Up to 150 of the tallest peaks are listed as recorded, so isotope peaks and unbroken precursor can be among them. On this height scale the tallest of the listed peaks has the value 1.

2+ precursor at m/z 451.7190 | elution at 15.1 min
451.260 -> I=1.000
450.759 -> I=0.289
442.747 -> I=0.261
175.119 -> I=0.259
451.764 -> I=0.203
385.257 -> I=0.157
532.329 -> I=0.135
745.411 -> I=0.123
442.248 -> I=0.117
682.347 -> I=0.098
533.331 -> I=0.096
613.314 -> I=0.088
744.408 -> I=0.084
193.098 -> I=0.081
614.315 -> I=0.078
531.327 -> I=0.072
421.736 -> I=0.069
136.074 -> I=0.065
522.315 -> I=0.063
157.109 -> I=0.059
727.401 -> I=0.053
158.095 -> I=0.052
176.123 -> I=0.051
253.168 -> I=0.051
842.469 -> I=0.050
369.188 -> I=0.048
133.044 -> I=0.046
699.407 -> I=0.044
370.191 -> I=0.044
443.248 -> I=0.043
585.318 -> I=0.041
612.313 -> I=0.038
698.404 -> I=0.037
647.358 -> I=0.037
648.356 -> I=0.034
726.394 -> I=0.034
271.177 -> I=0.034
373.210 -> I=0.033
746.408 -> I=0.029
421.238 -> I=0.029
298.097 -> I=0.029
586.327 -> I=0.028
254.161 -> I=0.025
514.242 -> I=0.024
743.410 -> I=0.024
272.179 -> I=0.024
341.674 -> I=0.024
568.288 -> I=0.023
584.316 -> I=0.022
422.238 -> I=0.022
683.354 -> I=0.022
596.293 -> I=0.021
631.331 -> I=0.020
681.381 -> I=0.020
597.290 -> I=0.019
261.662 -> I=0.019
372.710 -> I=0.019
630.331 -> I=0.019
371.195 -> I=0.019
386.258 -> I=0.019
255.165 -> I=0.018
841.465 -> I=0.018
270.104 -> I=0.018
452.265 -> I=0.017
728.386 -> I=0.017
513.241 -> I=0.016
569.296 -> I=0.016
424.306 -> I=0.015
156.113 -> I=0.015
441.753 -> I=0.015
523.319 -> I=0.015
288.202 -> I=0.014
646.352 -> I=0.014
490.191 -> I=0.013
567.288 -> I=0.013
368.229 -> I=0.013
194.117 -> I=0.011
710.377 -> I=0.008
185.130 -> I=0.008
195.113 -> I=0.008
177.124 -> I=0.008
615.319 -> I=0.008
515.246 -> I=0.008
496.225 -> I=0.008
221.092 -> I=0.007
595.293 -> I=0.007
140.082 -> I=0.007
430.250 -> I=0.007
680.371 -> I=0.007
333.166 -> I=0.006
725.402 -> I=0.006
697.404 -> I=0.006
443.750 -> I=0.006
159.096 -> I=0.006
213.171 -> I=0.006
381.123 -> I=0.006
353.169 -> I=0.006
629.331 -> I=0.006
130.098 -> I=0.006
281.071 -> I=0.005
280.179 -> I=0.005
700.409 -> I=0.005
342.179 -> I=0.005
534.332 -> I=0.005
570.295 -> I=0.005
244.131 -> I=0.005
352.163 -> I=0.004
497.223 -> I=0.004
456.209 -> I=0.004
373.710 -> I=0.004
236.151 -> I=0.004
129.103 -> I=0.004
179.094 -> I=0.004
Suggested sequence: GYC[+57.0215]HPIR
How sure: almost certain
Other possibilities: none close
Modified residues: carbamidomethylation on C3; Molecular formula: C39H59N13O10S; Mass error: +0.7 ppm; Matched intensity: 22%; Backbone bonds with an ion: 5 of 6; From protein: ABC transporter, periplasmic substrate-binding protein (BruAb2_0113, Q579X1); Position in protein: 306-312; Taxon: Brucella abortus; Neutral mass: 901.423 Da
Peak identities: C(cam) immonium 133.044, Y immonium 136.074, y1-H2O 157.109, y1-NH3 158.095, y1-NH3 M+1 159.096, y1 175.119, y1 M+1 176.123, y1 M+2 177.124, a2 193.098, b2 221.092, y4++ 261.662, y2-NH3 271.177, y2 288.202, y5-NH3++ 333.166, y5++ 341.674, y5++ M+1 342.179, y3-NH3 368.229, b3 381.123, y3 385.257, y3 M+1 386.258, y4 522.315, y4 M+1 523.319, y5 682.347, y5 M+1 683.354
Apparently also in the isolation window: RPDGSVIR (2+, m/z 450.26): b2 254.161, b3 369.188, b5 513.241, y5 531.327, b6 612.313, y6 646.352, y7 743.410

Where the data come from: Species of origin: Brucella abortus. Conditions of this sample: strain: 104-M; material: cells. Digestion: trypsin. Instrument used: Q Exactive.